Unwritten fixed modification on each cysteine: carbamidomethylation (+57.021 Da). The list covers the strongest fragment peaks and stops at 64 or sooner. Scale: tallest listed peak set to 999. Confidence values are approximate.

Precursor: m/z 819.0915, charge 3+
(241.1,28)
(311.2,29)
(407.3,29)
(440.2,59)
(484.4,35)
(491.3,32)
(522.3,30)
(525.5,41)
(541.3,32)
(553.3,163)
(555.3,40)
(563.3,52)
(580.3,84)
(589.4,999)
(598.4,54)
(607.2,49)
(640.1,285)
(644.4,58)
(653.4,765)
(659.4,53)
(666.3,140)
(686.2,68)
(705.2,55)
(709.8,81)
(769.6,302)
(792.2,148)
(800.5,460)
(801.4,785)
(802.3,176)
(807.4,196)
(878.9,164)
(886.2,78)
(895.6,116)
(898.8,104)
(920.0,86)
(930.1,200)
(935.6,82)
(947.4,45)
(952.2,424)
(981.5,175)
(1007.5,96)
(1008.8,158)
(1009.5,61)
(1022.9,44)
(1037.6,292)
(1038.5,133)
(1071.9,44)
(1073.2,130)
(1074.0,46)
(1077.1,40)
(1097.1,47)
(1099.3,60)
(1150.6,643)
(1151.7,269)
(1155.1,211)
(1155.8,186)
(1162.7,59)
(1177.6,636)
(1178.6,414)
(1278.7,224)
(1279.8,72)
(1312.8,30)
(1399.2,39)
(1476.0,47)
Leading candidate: [Gln->pyro-Glu]-QAQEIIEELLKPVDESQDFIK
Conf.: 99%
Mods: cyclisation to pyroglutamate on the N-terminus; Molecular formula: C110H175N25O38; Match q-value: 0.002; Residues whose order the peaks leave open: Q1-Q3, E7-L9, P12-V13, D14-Q17, F19-I20
Peaks accounted for:
(241.1,28) (unknown)
(311.2,29) (b3)
(407.3,29) (y3)
(440.2,59) (b4)
(484.4,35) (unknown)
(491.3,32) (y8^2)
(522.3,30) (y4)
(525.5,41) (unknown)
(541.3,32) (unknown)
(553.3,163) (b5)
(555.3,40) (unknown)
(563.3,52) (unknown)
(580.3,84) (y10-18^2)
(589.4,999) (y10^2)
(598.4,54) (unknown)
(607.2,49) (unknown)
(640.1,285) (b11^2)
(644.4,58) (y11-18^2)
(653.4,765) (y11^2)
(659.4,53) (unknown)
(666.3,140) (b6)
(686.2,68) (unknown)
(705.2,55) (unknown)
(709.8,81) (y12^2)
(769.6,302) (unknown)
(792.2,148) (unknown)
(800.5,460) (unknown)
(801.4,785) (unknown)
(802.3,176) (unknown)
(807.4,196) (unknown)
(878.9,164) (unknown)
(886.2,78) (unknown)
(895.6,116) (y15^2)
(898.8,104) (unknown)
(920.0,86) (unknown)
(930.1,200) (unknown)
(935.6,82) (unknown)
(947.4,45) (unknown)
(952.2,424) (y16^2)
(981.5,175) (y8)
(1007.5,96) (unknown)
(1008.8,158) (y17^2)
(1009.5,61) (a9)
(1022.9,44) (unknown)
(1037.6,292) (b9)
(1038.5,133) (b9+i)
(1071.9,44) (unknown)
(1073.2,130) (y18^2)
(1074.0,46) (unknown)
(1077.1,40) (unknown)
(1097.1,47) (unknown)
(1099.3,60) (unknown)
(1150.6,643) (b10)
(1151.7,269) (b10+i)
(1155.1,211) (b20^2)
(1155.8,186) (unknown)
(1162.7,59) (unknown)
(1177.6,636) (y10)
(1178.6,414) (y10+i)
(1278.7,224) (b11)
(1279.8,72) (b11+i)
(1312.8,30) (unknown)
(1399.2,39) (unknown)
(1476.0,47) (unknown)

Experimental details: Sample organism: Arabidopsis thaliana. Proteolysis was carried out with trypsin. MS instrument: LTQ Orbitrap Velos. Expect fragment mass errors of up to 0.5 m/z.